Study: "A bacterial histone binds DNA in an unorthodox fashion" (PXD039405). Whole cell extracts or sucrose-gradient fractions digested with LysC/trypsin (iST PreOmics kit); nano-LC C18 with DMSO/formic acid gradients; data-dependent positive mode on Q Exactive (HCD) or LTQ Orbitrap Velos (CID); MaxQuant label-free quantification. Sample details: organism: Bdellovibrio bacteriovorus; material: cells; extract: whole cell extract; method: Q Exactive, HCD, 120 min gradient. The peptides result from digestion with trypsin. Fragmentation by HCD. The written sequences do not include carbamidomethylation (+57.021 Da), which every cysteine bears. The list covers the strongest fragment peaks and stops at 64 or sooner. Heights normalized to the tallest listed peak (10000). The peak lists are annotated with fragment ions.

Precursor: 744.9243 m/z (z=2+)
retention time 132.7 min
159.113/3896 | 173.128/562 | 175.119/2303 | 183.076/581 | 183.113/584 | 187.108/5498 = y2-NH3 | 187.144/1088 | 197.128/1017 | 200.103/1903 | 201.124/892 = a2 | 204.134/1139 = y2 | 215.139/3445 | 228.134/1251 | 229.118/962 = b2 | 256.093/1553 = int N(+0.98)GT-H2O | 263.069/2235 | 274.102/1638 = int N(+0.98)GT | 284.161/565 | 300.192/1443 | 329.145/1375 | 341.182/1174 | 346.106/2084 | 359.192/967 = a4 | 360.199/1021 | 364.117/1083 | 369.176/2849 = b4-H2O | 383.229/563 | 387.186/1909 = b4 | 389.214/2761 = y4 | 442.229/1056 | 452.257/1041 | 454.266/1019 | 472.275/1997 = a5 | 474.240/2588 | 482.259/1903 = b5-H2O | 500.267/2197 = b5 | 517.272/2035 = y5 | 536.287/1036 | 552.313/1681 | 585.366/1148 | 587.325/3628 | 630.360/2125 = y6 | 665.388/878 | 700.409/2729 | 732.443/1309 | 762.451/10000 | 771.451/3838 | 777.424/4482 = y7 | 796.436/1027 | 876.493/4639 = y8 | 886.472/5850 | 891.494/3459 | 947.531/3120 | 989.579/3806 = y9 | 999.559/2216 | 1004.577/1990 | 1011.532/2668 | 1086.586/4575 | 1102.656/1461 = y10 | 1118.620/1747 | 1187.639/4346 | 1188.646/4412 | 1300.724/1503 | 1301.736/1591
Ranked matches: {"LN(+0.98)GTLLVFLQGQGK": "weak", "LN(+0.98)GTLLVFIQGQGK": "weak"}
These differ only by I and L, which have the same mass.